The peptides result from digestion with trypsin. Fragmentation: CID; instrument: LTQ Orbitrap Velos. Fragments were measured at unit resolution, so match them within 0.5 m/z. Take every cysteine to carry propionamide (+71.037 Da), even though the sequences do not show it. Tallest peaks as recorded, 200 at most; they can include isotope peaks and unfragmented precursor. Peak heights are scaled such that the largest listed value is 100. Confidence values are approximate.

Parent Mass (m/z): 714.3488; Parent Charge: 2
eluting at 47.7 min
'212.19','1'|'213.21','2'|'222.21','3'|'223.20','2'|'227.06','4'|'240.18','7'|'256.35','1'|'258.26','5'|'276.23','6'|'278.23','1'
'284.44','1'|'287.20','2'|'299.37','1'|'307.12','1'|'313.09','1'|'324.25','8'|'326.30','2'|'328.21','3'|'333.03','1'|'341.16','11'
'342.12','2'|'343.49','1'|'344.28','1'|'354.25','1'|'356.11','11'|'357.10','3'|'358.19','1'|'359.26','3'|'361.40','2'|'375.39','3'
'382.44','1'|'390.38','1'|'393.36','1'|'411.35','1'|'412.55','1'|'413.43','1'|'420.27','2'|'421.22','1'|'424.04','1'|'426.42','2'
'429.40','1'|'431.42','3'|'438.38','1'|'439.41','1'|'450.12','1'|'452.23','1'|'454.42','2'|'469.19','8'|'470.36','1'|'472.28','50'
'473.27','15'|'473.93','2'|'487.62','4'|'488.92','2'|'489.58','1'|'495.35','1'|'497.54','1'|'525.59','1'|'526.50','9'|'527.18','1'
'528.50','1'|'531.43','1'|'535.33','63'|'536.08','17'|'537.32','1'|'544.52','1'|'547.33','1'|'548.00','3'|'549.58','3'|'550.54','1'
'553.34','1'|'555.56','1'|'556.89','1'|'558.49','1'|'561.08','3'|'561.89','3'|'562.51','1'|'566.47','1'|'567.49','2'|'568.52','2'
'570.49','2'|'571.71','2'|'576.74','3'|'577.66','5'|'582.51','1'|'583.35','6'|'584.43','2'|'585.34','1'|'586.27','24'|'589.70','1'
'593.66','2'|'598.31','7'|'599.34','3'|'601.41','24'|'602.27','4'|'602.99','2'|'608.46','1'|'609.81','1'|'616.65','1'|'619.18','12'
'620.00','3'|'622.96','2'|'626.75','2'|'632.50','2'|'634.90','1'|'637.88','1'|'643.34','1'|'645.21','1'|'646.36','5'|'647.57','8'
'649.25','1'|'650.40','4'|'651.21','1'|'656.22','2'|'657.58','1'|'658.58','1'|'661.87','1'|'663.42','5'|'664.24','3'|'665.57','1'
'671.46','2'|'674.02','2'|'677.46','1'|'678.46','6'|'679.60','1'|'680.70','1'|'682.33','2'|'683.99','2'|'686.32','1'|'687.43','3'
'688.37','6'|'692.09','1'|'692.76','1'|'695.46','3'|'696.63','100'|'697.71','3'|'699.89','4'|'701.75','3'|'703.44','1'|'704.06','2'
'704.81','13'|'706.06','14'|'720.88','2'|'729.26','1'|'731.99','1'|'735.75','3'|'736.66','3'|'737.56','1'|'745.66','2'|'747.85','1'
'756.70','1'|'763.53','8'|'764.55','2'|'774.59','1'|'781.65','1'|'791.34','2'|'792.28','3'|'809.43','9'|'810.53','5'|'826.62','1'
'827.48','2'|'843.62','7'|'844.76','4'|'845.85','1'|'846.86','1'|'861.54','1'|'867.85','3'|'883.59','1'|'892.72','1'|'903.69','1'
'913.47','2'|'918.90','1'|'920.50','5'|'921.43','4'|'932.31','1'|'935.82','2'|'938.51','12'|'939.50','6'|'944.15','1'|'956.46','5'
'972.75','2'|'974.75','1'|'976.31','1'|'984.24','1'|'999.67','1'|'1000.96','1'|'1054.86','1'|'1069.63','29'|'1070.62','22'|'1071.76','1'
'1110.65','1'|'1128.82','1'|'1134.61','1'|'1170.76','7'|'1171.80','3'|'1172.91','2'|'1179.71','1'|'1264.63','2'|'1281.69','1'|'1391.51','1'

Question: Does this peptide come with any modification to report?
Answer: Nope.

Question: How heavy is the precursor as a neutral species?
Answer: By the relation M = (m/z − 1.00728) × 2, M is 1426.683 Da.

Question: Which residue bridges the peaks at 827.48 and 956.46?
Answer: The difference is 128.98, which corresponds to glutamate (E), residue mass 129.04.

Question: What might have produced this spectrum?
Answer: EQTPEELEPVEK (firm, 99%)

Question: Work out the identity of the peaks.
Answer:
m/z 535.33: y9++
m/z 472.28: y4
m/z 1069.63: y9
m/z 586.27: y10++
m/z 601.41: y5
m/z 1070.62: y9 isotope
m/z 473.27: y4 isotope
m/z 938.51: b8-H2O
m/z 341.16: b3-H2O
m/z 809.43: b7-H2O
m/z 526.50: y9-H2O++
m/z 240.18: b2-H2O
m/z 843.62: y7
m/z 1170.76: y10
m/z 276.23: y2
m/z 583.35: y5-H2O
m/z 956.46: b8
m/z 844.76: y7 isotope
m/z 602.27: y5 isotope
m/z 1171.80: y10 isotope
m/z 375.39: y3
m/z 359.26: b3
m/z 454.42: y4-H2O
m/z 827.48: b7

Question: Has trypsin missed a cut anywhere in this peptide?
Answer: No, none.

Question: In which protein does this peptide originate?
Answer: Microtubule-associated protein 1B (MAP1B, P46821), residues 906 to 917.

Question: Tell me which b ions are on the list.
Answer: b3, b7 and b8.

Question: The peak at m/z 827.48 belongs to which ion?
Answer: The ion b7 gives the peak at m/z 827.48; it corresponds to the first 7 residues (EQTPEEL), charge 1+.